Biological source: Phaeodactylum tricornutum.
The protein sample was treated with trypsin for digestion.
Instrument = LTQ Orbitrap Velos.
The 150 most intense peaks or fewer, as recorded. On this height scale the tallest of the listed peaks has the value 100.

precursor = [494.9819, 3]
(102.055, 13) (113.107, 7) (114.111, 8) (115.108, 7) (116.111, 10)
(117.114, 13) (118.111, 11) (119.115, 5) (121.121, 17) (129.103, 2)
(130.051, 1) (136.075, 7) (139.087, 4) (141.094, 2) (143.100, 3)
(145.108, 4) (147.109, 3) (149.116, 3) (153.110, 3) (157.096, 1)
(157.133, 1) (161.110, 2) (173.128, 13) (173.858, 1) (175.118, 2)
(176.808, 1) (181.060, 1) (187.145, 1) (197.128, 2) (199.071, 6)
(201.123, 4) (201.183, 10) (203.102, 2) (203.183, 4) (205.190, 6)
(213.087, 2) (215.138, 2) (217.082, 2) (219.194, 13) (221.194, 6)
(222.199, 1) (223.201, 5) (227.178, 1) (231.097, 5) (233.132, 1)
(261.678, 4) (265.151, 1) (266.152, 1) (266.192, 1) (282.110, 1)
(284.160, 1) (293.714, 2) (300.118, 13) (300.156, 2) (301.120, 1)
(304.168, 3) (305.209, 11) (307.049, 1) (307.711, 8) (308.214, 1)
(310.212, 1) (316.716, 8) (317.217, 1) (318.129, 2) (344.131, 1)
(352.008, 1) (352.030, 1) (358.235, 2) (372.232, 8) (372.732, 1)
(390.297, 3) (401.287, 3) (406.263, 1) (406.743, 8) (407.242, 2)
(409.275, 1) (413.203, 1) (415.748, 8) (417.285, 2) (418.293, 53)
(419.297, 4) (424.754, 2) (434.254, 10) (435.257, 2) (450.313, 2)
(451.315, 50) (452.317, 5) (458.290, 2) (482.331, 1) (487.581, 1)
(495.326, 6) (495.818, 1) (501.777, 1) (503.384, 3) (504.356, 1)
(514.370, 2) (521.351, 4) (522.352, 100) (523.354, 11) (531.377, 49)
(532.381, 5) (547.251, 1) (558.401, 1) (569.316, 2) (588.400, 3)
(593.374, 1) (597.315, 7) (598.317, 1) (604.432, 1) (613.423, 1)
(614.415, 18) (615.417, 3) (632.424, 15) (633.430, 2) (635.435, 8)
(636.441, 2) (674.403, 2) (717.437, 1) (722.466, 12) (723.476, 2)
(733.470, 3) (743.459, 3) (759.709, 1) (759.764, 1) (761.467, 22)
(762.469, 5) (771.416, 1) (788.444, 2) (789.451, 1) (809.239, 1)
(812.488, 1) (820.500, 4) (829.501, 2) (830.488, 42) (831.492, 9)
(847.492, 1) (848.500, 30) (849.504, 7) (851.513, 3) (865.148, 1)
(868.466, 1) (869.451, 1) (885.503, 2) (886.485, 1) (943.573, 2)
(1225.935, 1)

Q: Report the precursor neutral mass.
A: With 1.00728 as the proton mass, (m/z − 1.00728) × 3 = 1481.924 Da.

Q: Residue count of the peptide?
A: Number of residues: 8.

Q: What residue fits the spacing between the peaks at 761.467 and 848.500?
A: The difference is 87.033, which corresponds to serine (S), residue mass 87.032.

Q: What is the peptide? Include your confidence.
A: [+304.2054]-LLTESIAK[+304.2054] [0.99]

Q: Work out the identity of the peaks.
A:
451.315: y1
522.352: y2
261.678: y2^2+
635.435: y3
722.466: y4
851.513: y5
418.293: b1
531.377: b2
632.424: b3
761.467: b4
848.500: b5
614.415: b3-H2O
743.459: b4-H2O
830.488: b5-H2O
943.573: b6-H2O
390.297: a1
503.384: a2
604.432: a3
733.470: a4
820.500: a5
173.128: SI-CO internal
197.128: LT-H2O internal
199.071: ES-H2O internal
201.123: SI internal
203.102: TE-CO internal
213.087: TE-H2O internal
215.138: LT internal
217.082: ES internal
231.097: TE internal
300.118: TES-H2O internal
318.129: TES internal
102.055: Imm-E
305.209: intact tag
113.107: tag reporter
114.111: tag reporter
115.108: tag reporter
116.111: tag reporter
117.114: tag reporter
118.111: tag reporter
119.115: tag reporter
121.121: tag reporter
301.120: TES-H2O internal M+1
419.297: b1 M+1
452.317: y1 M+1
523.354: y2 M+1
532.381: b2 M+1
615.417: b3-H2O M+1
633.430: b3 M+1
636.441: y3 M+1
723.476: y4 M+1
762.469: b4 M+1
831.492: b5-H2O M+1
849.504: b5 M+1

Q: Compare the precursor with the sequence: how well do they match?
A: By calculation the m/z is 494.9832, which means an error of -2.7 ppm.

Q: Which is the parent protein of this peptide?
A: Gfo/Idh/MocA-like oxidoreductase N-terminal domain-containing protein (PHATRDRAFT_49287, B7GA38), residues 907 to 914.

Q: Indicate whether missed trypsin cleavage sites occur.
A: Missed cleavages: none.

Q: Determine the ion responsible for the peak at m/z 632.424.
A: The peak at m/z 632.424 is the ion b3, which here means the first 3 residues (LLT), charge 1+.